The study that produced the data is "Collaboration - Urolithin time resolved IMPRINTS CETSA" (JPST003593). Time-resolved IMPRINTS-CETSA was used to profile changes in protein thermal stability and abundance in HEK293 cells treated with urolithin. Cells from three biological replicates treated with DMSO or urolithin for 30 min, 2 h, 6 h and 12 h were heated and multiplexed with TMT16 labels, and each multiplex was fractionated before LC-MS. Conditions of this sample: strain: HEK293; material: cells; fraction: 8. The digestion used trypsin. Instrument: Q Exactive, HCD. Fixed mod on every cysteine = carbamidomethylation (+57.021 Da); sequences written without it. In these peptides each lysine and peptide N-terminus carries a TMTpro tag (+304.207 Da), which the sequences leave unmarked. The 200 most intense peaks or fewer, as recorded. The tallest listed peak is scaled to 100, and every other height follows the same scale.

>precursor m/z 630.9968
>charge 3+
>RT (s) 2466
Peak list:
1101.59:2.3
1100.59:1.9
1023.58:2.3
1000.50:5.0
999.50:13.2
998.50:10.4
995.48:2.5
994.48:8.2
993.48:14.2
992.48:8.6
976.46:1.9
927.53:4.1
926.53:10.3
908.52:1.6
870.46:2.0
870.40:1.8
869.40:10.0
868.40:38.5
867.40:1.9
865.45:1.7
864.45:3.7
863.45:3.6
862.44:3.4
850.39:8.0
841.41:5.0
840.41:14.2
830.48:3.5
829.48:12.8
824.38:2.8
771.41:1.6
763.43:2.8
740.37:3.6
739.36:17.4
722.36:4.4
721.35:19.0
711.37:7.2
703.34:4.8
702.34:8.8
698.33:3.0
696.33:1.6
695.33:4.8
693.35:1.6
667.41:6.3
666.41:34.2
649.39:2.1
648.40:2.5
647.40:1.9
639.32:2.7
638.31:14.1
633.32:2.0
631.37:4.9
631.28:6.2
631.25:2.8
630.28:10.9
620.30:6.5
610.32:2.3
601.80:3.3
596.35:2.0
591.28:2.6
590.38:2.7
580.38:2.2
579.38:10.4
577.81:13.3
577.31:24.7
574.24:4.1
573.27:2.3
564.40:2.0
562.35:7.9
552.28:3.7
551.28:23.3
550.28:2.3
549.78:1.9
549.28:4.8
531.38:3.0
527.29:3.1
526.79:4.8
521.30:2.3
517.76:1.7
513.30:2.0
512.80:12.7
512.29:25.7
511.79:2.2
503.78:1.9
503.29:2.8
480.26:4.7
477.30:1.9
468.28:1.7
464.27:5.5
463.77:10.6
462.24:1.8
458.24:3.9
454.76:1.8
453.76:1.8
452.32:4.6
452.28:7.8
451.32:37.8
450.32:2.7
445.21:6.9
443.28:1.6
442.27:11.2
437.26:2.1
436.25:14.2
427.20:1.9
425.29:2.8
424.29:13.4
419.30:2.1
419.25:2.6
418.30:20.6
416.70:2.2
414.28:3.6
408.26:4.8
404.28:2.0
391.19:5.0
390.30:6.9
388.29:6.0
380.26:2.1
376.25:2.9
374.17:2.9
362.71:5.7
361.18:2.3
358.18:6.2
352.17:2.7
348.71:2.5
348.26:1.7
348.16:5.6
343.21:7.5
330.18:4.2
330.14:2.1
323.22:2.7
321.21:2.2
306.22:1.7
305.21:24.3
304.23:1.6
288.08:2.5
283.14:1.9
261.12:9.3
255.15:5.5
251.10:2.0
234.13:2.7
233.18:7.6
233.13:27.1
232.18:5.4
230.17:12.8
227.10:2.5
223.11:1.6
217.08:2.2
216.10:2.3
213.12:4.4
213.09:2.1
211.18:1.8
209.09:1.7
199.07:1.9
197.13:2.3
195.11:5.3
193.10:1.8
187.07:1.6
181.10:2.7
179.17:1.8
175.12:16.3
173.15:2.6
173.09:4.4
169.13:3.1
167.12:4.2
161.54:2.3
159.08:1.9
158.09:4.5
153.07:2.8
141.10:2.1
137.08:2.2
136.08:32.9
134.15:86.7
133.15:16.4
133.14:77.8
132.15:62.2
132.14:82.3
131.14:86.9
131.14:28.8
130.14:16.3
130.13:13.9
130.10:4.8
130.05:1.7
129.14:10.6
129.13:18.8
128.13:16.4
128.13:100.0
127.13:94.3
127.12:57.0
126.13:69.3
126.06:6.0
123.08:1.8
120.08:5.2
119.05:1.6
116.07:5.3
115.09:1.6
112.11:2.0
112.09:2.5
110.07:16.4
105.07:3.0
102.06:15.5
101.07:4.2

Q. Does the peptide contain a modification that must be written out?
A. No modification to report.

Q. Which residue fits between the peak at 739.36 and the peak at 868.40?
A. Delta = 129.04; match: glutamate (E) (residue mass 129.04).

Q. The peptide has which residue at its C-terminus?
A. Lysine, i.e. K.

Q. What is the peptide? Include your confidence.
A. MDSTEPPYSQK
Probability correct: 99%
Competing matches: n/a

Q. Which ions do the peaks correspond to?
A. 128.13: tag reporter, 127.13: tag reporter, 131.14: tag reporter, 134.15: tag reporter, 132.14: tag reporter, 133.14: tag reporter, 126.13: tag reporter, 132.15: tag reporter, 127.12: tag reporter, 868.40: b5, 451.32: y1, 666.41: y3, 136.08: imm(Y), 131.14: tag reporter, 233.13: int. PY-CO, 512.29: y6(2+), 305.21: intact tag, 551.28: b2, 721.35: b4-H2O, 129.13: tag reporter, 739.36: b4, 133.15: tag reporter, 128.13: tag reporter, 130.14: tag reporter, 102.06: imm(E), 840.41: a5, 436.25: b1, 638.31: b3, 130.13: tag reporter, 829.48: y4, 512.80: y6(2+) M+1, 129.14: tag reporter, 463.77: y5(2+), 579.38: y2, 926.53: y5, 869.40: b5 M+1, 261.12: int. PY, 850.39: b5-H2O, 562.35: y2-NH3, 711.37: a4, 445.21: int. PPYS, 620.30: b3-H2O, 667.41: y3 M+1, 358.18: int. PPY, 348.16: int. PYS, 464.27: y5(2+) M+1, 195.11: int. PP, 841.41: a5 M+1, 408.26: a1, 452.32: y1 M+1, 722.36: b4-H2O M+1, 167.12: int. PP-CO, 101.07: imm(Q), 927.53: y5 M+1, 552.28: b2 M+1, 740.37: b4 M+1, 830.48: y4 M+1, 503.29: y6-H2O(2+), 639.32: b3 M+1, 234.13: int. PY-CO M+1, 227.10: int. EP, 648.40: y3-H2O, 573.27: int. PPYSQ, 1023.58: y6, 610.32: a3, 216.10: int. SQ, 580.38: y2 M+1, 137.08: imm(Y) M+1, 330.14: int. PYS-H2O, 649.39: y3-NH3, 437.26: b1 M+1, 513.30: y6(2+) M+2, 251.10: int. YS, 870.40: b5 M+2, 454.76: y5-H2O(2+), 306.22: intact tag M+1, 209.09: int. EP-H2O, 223.11: int. YS-CO, 908.52: y5-H2O

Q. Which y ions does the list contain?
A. y1, y2, y3, y4, y5 and y6.

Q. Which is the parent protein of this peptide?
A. Elongation factor 1-alpha 1 (EEF1A1, P68104), residues 155 to 165; the same sequence is also encoded elsewhere (other genes: 1).